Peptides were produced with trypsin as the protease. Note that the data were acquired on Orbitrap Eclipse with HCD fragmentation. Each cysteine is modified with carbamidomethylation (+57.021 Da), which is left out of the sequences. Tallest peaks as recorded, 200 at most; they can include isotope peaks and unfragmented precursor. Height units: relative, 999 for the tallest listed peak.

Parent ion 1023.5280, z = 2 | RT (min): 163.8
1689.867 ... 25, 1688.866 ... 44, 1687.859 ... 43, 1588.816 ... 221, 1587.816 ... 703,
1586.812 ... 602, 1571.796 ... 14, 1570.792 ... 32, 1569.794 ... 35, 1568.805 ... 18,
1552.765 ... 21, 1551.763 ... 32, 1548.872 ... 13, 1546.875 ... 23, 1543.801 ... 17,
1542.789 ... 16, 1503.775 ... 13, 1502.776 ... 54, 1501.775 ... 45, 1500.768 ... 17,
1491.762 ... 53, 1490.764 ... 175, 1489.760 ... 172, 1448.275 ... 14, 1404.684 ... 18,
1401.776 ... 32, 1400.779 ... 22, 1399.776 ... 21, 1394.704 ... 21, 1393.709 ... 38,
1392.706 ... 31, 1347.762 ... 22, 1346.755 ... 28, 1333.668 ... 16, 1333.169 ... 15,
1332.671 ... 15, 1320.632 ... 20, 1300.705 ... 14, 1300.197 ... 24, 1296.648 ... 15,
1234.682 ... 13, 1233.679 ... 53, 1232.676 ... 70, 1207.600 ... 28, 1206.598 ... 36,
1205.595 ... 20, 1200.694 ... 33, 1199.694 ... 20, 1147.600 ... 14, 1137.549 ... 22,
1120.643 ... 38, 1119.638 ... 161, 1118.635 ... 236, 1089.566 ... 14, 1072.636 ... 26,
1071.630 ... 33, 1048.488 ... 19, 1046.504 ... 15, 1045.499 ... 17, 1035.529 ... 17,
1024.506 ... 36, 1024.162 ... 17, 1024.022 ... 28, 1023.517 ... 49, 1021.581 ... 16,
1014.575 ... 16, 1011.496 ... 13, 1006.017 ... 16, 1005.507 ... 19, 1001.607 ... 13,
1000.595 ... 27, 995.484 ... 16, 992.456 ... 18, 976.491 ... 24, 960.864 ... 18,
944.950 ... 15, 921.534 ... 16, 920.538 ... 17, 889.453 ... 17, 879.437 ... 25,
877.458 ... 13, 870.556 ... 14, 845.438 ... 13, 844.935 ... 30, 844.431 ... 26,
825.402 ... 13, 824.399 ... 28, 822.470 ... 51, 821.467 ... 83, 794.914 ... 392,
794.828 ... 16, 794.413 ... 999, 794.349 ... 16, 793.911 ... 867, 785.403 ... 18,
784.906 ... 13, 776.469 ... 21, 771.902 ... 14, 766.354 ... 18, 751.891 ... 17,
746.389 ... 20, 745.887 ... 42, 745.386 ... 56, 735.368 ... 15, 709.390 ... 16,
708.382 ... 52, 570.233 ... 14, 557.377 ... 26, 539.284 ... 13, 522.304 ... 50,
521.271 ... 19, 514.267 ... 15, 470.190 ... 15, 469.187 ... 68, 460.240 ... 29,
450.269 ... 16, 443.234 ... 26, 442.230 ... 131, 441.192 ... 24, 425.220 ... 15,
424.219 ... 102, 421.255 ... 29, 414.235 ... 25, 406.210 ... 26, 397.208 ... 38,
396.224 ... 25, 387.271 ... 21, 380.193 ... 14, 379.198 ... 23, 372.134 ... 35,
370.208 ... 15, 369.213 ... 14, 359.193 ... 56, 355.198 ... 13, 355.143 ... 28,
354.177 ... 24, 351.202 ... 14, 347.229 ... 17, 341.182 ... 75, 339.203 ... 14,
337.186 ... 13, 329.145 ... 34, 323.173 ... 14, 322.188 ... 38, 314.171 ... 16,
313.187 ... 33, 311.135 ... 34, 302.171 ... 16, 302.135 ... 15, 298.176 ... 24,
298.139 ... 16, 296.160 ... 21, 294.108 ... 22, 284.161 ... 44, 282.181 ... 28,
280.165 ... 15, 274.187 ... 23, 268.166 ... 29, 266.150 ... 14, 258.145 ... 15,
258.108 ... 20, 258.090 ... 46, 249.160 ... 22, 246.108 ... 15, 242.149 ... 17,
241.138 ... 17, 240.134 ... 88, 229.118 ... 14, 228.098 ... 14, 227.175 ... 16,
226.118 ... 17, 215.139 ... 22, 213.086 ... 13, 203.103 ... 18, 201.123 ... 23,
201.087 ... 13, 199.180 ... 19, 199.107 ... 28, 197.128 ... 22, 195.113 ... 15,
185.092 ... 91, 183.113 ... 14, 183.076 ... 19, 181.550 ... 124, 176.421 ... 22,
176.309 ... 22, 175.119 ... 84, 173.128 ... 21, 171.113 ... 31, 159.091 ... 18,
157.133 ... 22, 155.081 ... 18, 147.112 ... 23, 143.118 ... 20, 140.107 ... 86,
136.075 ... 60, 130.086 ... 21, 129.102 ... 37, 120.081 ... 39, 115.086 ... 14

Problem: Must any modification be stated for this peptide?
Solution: No reportable modification.

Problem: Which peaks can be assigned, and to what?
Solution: 794.413 = y13++ isotope | 793.911 = y13++ | 1587.816 = y13 isotope | 1586.812 = y13 | 794.914 = y13++ 2nd isotope | 1118.635 = y9 | 1588.816 = y13 2nd isotope | 1490.764 = y12 isotope | 1489.760 = y12 | 1119.638 = y9 isotope | 442.230 = b5-H2O | 185.092 = internal TT-H2O | 240.134 = b3-H2O | 175.119 = y1 | 821.467 = y6 | 341.182 = b4-H2O | 1232.676 = y10 | 469.187 = internal PPCN | 745.386 = y12++ | 359.193 = b4 | 1491.762 = y12 2nd isotope | 1233.679 = y10 isotope | 708.382 = y5 | 822.470 = y6 isotope | 522.304 = y4 | 258.090 = internal PC | 1688.866 = y14 isotope | 284.161 = internal SLT-H2O | 1687.859 = y14 | 745.887 = y12++ isotope | 120.081 = F immonium | 397.208 = internal TTPP | 322.188 = y2 | 1393.709 = y11 isotope | 1120.643 = y9 2nd isotope | 372.134 = internal PCN | 1569.794 = y13-NH3 | 1570.792 = y13-NH3 isotope | 171.113 = internal TP-CO | 1392.706 = y11 | 844.935 = y14++ isotope | 421.255 = y3 | 460.240 = b5 | 199.107 = internal TP | 355.143 = internal PPC | 443.234 = b5-H2O isotope | 844.431 = y14++ | 1689.867 = y14 2nd isotope | 298.176 = internal PTV | 201.123 = internal SL | 197.128 = internal LT-H2O | 215.139 = internal LT | 173.128 = internal SL-CO | 1394.704 = y11 2nd isotope | 296.160 = internal TPP | 746.389 = y12++ 2nd isotope | 203.103 = internal TT | 159.091 = W immonium | 785.403 = y13-NH3++ | 1568.805 = y13-H2O | 920.538 = y7 | 241.138 = b3-H2O isotope | 302.171 = internal SLT | 1021.581 = y8 | 709.390 = y5 isotope | 921.534 = y7 isotope | 470.190 = internal PPCN isotope | 195.113 = internal PP | 258.145 = b3 | 280.165 = internal PTV-H2O | 1571.796 = y13-NH3 2nd isotope | 183.113 = internal SL-H2O | 570.233 = internal PCNPT | 784.906 = y13-H2O++ | 845.438 = y14++ 2nd isotope | 539.284 = b6-H2O | 1234.682 = y10 2nd isotope

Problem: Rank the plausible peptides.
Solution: GSLTTPPCNPTVLWTVFR
Reliability: high
Also possible: none close